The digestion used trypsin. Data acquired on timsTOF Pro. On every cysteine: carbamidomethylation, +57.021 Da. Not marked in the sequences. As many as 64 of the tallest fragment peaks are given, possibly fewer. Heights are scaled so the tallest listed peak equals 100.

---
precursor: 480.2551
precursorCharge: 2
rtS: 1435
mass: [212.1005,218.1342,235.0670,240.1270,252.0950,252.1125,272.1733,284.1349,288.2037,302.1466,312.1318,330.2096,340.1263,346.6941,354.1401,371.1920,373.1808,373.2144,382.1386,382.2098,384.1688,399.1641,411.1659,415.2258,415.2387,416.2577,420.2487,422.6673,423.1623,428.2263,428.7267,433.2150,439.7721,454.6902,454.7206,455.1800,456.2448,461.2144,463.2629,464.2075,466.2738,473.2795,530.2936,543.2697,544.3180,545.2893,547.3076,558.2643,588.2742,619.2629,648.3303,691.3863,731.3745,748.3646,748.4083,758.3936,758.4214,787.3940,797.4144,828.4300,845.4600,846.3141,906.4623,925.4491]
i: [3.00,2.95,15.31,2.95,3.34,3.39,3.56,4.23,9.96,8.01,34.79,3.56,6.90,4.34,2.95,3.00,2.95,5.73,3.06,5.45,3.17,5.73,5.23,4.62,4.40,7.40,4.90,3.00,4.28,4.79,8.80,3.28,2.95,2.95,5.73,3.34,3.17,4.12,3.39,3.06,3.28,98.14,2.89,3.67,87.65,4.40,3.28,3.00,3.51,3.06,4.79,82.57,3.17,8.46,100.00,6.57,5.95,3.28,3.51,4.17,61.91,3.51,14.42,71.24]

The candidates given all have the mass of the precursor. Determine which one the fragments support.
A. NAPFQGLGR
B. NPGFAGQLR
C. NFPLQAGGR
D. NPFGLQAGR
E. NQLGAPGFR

Result: B, NPGFAGQLR. Matches (b and y ions) = 2 for A, 8 for B, 1 for C, 4 for D and 2 for E.

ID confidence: very high, 99%
Peak assignments: {"b2": 212.1005, "b3-NH3": 252.0950, "y2": 288.2037, "internal PGF": 302.1466, "b4-NH3": 399.1641, "y3": 416.2577, "y4": 473.2795, "y5": 544.3180, "internal PGFAGQ": 558.2643, "y6": 691.3863, "y7-NH3": 731.3745, "y7": 748.4083, "y8-NH3": 828.4300, "y8": 845.4600}